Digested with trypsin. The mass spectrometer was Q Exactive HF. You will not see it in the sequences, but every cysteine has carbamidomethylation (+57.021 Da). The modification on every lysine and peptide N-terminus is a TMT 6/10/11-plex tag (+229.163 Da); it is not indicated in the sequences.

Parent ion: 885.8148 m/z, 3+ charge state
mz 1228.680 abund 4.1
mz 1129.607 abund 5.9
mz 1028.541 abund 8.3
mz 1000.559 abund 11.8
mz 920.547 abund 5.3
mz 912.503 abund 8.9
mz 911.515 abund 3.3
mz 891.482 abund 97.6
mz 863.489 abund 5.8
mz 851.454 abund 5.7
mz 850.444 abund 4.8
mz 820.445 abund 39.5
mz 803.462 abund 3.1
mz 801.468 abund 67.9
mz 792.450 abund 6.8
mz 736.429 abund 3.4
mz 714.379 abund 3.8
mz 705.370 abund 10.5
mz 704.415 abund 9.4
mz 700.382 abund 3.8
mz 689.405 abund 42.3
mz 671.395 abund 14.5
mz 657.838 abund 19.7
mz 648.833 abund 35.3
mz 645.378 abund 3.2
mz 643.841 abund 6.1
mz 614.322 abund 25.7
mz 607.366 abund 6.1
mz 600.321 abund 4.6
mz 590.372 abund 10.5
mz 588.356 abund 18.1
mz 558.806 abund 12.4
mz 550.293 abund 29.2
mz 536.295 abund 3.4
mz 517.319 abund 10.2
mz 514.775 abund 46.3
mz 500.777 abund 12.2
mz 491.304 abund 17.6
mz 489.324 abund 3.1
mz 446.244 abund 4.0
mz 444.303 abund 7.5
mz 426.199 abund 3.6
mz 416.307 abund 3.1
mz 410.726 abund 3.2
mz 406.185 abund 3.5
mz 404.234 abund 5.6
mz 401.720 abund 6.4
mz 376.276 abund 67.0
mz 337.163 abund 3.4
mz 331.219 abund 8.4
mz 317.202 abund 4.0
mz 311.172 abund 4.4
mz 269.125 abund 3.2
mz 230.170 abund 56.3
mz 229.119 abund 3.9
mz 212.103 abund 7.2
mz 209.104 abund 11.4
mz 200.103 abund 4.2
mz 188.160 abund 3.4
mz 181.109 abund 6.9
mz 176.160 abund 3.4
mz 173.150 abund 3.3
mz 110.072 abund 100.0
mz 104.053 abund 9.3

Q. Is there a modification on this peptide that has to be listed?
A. No, there is none to report.

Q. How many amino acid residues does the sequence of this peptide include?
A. The peptide is 21 residues long.

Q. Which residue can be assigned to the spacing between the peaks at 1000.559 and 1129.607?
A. They sit 129.048 apart, and that matches glutamate (E) (residue mass 129.043).

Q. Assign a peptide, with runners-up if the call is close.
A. SSLATMAHAQSLVEAQPNVDK (confident, 99%)

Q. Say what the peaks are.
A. 376.276: y1+; 491.304: y2+; 590.372: y3+; 704.415: y4+; 801.468: y5+; 1000.559: y7+; 1129.607: y8+; 1228.680: y9+; 317.202: b1+; 404.234: b2+; 517.319: b3+; 588.356: b4+; 689.405: b5+; 820.445: b6+; 891.482: b7+; 1028.541: b8+; 514.775: b8++; 550.293: b9++; 614.322: b10++; 657.838: b11++; 714.379: b12++; 911.515: y6-H2O+; 912.503: y6-NH3+; 648.833: b11-H2O++; 705.370: b12-H2O++; 489.324: a3+; 792.450: a6+; 863.489: a7+; 181.109: int(AH-CO); 200.103: int(AQ); 209.104: int(AH); 212.103: int(PN); 229.119: int(VE); 311.172: int(PNV); 337.163: int(HAQ); 426.199: int(EAQP); 104.053: imm(M); 110.072: imm(H); 230.170: cleaved tag

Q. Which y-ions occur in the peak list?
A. y1, y2, y3, y4, y5, y7, y8 and y9.